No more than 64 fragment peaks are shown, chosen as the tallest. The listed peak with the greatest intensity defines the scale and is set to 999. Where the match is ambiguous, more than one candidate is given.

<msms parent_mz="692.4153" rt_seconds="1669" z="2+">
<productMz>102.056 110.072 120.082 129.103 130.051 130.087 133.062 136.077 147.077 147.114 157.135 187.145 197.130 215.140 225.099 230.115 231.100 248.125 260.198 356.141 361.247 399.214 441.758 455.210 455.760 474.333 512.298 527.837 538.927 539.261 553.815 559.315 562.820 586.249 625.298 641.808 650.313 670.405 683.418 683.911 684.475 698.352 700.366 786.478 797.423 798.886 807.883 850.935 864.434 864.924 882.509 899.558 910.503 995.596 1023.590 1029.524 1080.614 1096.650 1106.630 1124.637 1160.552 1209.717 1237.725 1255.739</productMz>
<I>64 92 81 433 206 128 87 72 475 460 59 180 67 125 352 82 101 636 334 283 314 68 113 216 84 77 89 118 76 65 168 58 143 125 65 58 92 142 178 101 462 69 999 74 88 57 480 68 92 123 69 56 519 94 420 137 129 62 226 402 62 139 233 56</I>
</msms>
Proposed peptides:
1. TIDRVDPLLTLK (0.99)
Calculated monoisotopic mass: 1382.8133 Da
Precursor error: +2.0 ppm
Explained intensity: 56%
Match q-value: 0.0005
Peak assignments: [(129.10, "y1-H2O"), (130.09, "y1-NH3"), (147.11, "y1"), (187.15, "a2"), (197.13, "b2-H2O"), (215.14, "b2"), (260.20, "y2"), (361.25, "y3"), (399.21, "b7++"), (455.76, "b8++"), (474.33, "y4"), (512.30, "b9++"), (527.84, "y9++"), (553.82, "b10-H2O++"), (562.82, "b10++"), (683.42, "prec-H2O++"), (683.91, "prec-NH3++"), (684.48, "y6"), (700.37, "b6"), (797.42, "b7"), (882.51, "a8"), (910.50, "b8"), (995.60, "a9"), (1023.59, "b9"), (1096.65, "a10"), (1106.63, "b10-H2O"), (1124.64, "b10"), (1237.73, "b11")]

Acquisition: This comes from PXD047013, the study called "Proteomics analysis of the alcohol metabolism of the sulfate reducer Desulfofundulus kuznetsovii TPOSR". The sample originates from Desulfofundulus sp. TPOSR. Sample conditions: strain: TPOSR (DSM 110707); genome: GCF_011393055.1; material: cells; treatment: methanol (20 mM) as electron donor; time: mid-exponential phase. Digestion: trypsin. Instrument and fragmentation method: Orbitrap Exploris 480, HCD.